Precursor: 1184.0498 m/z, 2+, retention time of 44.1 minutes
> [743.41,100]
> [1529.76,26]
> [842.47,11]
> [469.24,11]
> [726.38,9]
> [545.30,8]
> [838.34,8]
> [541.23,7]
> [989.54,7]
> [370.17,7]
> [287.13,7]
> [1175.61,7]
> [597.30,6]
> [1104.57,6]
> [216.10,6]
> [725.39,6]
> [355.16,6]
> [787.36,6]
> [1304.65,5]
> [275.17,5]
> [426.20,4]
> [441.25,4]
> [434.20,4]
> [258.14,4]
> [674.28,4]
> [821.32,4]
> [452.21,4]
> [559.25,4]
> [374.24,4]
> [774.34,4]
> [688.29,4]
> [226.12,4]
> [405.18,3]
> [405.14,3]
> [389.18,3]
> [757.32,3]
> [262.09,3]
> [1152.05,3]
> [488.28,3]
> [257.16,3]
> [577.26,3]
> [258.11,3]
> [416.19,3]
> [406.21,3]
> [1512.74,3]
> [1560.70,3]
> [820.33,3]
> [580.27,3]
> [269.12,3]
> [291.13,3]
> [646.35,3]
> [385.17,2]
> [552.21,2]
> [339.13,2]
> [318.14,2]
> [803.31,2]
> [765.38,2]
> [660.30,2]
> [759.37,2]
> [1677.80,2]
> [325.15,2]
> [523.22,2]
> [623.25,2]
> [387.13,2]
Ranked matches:
1. SGATFENMPQEADFVPTGNVQK (prob. 0.99)
Mods: none
Calculated mass: 2366.0849 Da
Precursor error: +0.1 ppm
Intensity explained: 74%
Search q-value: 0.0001
Observed mass: 2366.085 Da
Assignments: y7+ at 743.41; y14+ at 1529.76; y8+ at 842.47; internal PTGNV at 469.24; y7-NH3+ at 726.38; y5+ at 545.30; b8+ at 838.34; internal PQEAD at 541.23; y9+ at 989.54; internal PTGN at 370.17; y11+ at 1175.61; internal PTGNVQ at 597.30; y10+ at 1104.57; b3+ at 216.10; y7-H2O+ at 725.39; internal PQE at 355.16; y12+ at 1304.65; y2+ at 275.17; internal PQEA at 426.20; y2-NH3+ at 258.14; b8-NH3+ at 821.32; y3+ at 374.24; internal PQEADF at 688.29; internal PQ at 226.12; y4+ at 488.28; y2-H2O+ at 257.16; internal QE at 258.11; y14-NH3+ at 1512.74; b8-H2O+ at 820.33; y6+ at 646.35; y14++ at 765.38

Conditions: The sample under study is from Prevotella intermedia ATCC 25611 = DSM 20706. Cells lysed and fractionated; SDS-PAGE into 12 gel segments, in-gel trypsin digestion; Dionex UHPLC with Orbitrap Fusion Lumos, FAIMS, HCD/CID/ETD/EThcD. Recorded for this sample: strain: ATCC 25611. The protease here was trypsin. Note that the instrument was Orbitrap Fusion Lumos.